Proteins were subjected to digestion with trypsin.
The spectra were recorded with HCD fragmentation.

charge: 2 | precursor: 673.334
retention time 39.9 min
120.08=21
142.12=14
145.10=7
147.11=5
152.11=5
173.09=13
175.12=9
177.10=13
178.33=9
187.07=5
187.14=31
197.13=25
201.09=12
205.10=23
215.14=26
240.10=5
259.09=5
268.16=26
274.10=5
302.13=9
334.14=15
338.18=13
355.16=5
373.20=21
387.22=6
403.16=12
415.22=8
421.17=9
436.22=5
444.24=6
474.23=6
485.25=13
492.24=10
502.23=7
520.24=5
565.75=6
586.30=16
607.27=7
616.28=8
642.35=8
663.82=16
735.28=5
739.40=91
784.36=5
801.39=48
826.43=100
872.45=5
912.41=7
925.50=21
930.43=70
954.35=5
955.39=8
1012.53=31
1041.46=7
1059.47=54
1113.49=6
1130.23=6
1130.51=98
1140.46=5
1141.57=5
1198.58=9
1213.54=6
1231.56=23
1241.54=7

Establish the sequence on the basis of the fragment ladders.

The precursor is at m/z 673.334, its charge is 2+, and its neutral mass is 1344.653 Da.

y-ion series, C-terminus onward, starting at 19.018 (water plus a proton):
y1 147.11: +128.09 = K
y3 373.20: +226.09 = a mass that would fit E + P
y4 444.24: +71.04 = A
y6 642.35: +198.11 = a mass that would fit P + T
y7 739.40: +97.05 = P
y8 826.43: +87.03 = S
y9 925.50: +99.07 = V
y10 1012.53: +87.03 = S
y11 1141.57: +129.04 = E
y12 1198.58: +57.01 = G
Intact peptide (MH+) less the final y ion: 147.08 = F

b ions, from the N-terminus, starting at a proton (1.007):
b2 205.10: +204.09 = a mass that would fit F + G
b3 334.14: +129.04 = E
b4 421.17: +87.03 = S
b5 520.24: +99.07 = V
b6 607.27: +87.03 = S
b8 801.39: +194.12 = tentatively P + P

From b 801.39, y 642.35 and the neutral mass: 97.07 = P
From b 801.39, y 444.24 and the neutral mass: 101.04 = T

Together the steps give FGESVSPPTA(226.09 Da)K, with each open stretch written as its mass.

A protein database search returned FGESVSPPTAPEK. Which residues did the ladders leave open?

Gap 226.09 -> PE (226.095)
Its calculated mass is 1344.656 Da, and the precursor gives 1344.653.

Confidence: almost certain, 99%
Marked peaks: y8 826.43; y7 739.40; b8 801.39; y10 1012.53; b2 205.10; immonium F 120.08; y3 373.20; y9 925.50; b3 334.14; a2 177.10; int TA 173.09; b4-18 403.16; a5 492.24; b4 421.17; y12 1198.58; y6 642.35; b6 607.27; int TA-28 145.10; b5-18 502.23; y4 444.24; int GES 274.10; int GE 187.07; y1 147.11; b5 520.24; y11 1141.57
Probably co-isolated: LTAEEQSTFYR, 2+, precursor 672.82. Ions: y1 175.12; b2 215.14; y2 338.18; b4 415.22; y3 485.25; y4 586.30; y7 930.43; y8 1059.47; y9 1130.51; y10 1231.56